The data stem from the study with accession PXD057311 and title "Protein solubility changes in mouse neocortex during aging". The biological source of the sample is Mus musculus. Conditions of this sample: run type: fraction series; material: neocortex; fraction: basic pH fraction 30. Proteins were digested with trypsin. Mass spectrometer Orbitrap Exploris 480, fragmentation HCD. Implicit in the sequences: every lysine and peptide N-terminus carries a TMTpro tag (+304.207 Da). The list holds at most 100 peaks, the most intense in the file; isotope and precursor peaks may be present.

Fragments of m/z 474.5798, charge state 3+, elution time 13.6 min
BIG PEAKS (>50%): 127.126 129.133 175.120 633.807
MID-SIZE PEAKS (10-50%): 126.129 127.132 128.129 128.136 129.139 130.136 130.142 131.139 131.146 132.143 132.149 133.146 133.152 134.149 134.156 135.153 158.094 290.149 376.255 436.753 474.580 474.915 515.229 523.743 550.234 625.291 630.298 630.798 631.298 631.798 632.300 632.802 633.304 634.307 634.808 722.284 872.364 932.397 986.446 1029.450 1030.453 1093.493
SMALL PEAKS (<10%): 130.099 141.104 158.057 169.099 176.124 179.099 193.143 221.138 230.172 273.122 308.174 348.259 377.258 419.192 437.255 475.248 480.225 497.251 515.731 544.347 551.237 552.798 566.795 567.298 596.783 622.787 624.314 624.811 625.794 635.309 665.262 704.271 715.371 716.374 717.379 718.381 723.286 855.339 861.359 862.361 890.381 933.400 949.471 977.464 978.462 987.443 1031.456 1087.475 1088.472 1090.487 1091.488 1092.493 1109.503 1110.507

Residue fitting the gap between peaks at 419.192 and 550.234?
A difference of 131.042 is observed; it matches methionine (M), residue mass 131.040.

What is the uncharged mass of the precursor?
In daltons, 1420.718, from (m/z − 1.00728) × 3.

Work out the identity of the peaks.
m/z 175.120: y(1) +R
m/z 290.149: y(2) +D
m/z 419.192: y(3) +E
m/z 550.234: y(4) +M
m/z 665.262: y(5) +D
m/z 722.284: y(6) +G
m/z 523.743: y(9)++ +PAR
m/z 376.255: b(1) +A
m/z 544.347: b(3) +PA
m/z 436.753: b(6)++ +RGD
m/z 566.795: b(8)++ +ME
m/z 624.314: b(9)++ +D
m/z 158.094: y(1)-NH3
m/z 273.122: y(2)-NH3
m/z 704.271: y(6)-H2O
m/z 861.359: y(7)-NH3
m/z 932.397: y(8)-NH3
m/z 1029.450: y(9)-NH3
m/z 515.229: y(9)-NH3++
m/z 348.259: a(1)
m/z 474.580: precursor+++
m/z 141.104: internal PA-CO
m/z 169.099: internal PA
m/z 497.251: internal PARGD
m/z 126.129: reporter ion
m/z 127.126: reporter ion
m/z 127.132: reporter ion
m/z 128.129: reporter ion
m/z 128.136: reporter ion
m/z 129.133: reporter ion
m/z 129.139: reporter ion
m/z 130.136: reporter ion
m/z 130.142: reporter ion
m/z 131.139: reporter ion
m/z 131.146: reporter ion
m/z 132.143: reporter ion
m/z 132.149: reporter ion
m/z 133.146: reporter ion
m/z 133.152: reporter ion
m/z 134.149: reporter ion
m/z 134.156: reporter ion
m/z 135.153: reporter ion
m/z 176.124: y(1) 13C
m/z 377.258: b(1) 13C
m/z 437.255: b(6)++ 13C
m/z 474.915: precursor+++ 13C
m/z 475.248: precursor+++ 13C2
m/z 515.731: y(9)-NH3++ 13C
m/z 551.237: y(4) 13C
m/z 567.298: b(8)++ 13C
m/z 624.811: b(9)++ 13C
m/z 723.286: y(6) 13C
m/z 862.361: y(7)-NH3 13C
m/z 933.400: y(8)-NH3 13C
m/z 1030.453: y(9)-NH3 13C
m/z 1031.456: y(9)-NH3 13C2

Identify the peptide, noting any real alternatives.
APARGDMEDR
Confidence: secure
Competing matches: none in contention

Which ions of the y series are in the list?
y1, y2, y3, y4, y5, y6 and y9.

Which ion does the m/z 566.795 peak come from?
The peak at m/z 566.795 is assigned to b(8)++, which represents the first 8 residues (APARGDME), charge 2+.